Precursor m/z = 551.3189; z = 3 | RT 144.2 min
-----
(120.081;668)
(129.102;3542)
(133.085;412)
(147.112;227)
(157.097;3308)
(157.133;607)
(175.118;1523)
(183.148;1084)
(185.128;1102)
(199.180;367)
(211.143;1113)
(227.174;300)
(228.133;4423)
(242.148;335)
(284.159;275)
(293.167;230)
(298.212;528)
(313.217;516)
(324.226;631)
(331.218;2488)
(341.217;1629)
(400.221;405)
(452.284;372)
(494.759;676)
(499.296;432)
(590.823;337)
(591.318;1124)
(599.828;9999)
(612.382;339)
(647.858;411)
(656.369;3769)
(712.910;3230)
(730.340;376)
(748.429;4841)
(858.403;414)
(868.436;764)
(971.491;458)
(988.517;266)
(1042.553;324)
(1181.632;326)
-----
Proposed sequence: [Carbamyl]-IALLPLLQAETDRR
Confidence: high
PTMs: carbamylation on the N-terminus
Theoretical neutral mass: 1650.9417 Da
Precursor error: -4.1 ppm
Matched intensity: 92%
Bond coverage: 7 of 13
Precursor neutral mass: 1650.935 Da
Annotated peaks: 129.102: a1+, 157.097: b1+, 157.133: AL-CO internal, 175.118: y1+, 183.148: LP-CO internal, 185.128: AL internal, 199.180: LL-CO internal, 211.143: LP internal, 227.174: LL internal, 228.133: b2+, 242.148: LQ internal, 298.212: ALL internal, 324.226: LLP internal, 331.218: y2+, 341.217: b3+, 452.284: PLLQ internal, 494.759: y8++, 590.823: y10-H2O++, 591.318: y10-NH3++, 599.828: y10++, 647.858: y11-NH3++, 656.369: y11++, 712.910: y12++, 730.340: y6-NH3+, 748.429: y13++, 858.403: y7-NH3+, 971.491: y8-NH3+, 988.517: y8+, 1181.632: y10-NH3+

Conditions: Species sampled: Homo sapiens. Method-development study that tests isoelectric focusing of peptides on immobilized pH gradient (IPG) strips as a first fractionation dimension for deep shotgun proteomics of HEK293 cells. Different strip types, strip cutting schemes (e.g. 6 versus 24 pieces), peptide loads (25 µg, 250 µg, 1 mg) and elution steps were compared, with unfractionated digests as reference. Recorded for this sample: run type: fraction series; strain: HEK293; material: cells; dose: 1 mg peptide; fraction: 02. Digestion enzyme: trypsin. Fragmentation was done with HCD.